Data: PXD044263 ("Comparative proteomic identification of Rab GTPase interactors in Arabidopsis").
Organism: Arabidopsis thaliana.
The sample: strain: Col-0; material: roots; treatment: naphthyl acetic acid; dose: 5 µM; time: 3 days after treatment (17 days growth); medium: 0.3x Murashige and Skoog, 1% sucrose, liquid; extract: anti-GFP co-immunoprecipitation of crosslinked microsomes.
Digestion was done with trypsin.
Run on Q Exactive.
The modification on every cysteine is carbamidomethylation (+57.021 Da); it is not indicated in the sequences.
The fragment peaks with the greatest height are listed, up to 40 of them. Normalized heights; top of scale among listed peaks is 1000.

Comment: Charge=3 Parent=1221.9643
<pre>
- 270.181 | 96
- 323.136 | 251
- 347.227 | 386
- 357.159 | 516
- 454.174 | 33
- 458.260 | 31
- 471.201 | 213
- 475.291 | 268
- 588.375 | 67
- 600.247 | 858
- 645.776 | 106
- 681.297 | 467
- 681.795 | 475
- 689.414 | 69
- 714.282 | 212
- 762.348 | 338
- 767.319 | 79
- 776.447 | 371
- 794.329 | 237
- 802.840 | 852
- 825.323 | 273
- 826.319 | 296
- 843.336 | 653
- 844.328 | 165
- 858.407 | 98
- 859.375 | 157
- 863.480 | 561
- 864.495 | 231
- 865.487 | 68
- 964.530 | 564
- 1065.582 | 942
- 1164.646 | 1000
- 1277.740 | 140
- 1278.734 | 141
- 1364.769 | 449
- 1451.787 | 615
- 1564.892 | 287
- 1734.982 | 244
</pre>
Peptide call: ENPMQNEPTTYNNALLVGLLSSLVTTSSTLQSLK (99%)
Modifications: none; Precursor mass error: -0.1 ppm; Intensity explained: 74%; Bonds covered: 17 of 33; Neutral mass: 3662.871 Da
Peaks accounted for: LVG internal at 270.181, b3-H2O+ at 323.136, y3+ at 347.227, PMQ internal at 357.159, b4-H2O+ at 454.174, y4-NH3+ at 458.260, NPMQ internal at 471.201, y4+ at 475.291, y5+ at 588.375, b5+ at 600.247, y6+ at 689.414, b6+ at 714.282, y7+ at 776.447, b7-H2O+ at 825.323, b7-NH3+ at 826.319, b7+ at 843.336, y8+ at 863.480, y9+ at 964.530, y10+ at 1065.582, y11+ at 1164.646, y12+ at 1277.740, y12+ isotope at 1278.734, y13+ at 1364.769, y14+ at 1451.787, y15+ at 1564.892, y17+ at 1734.982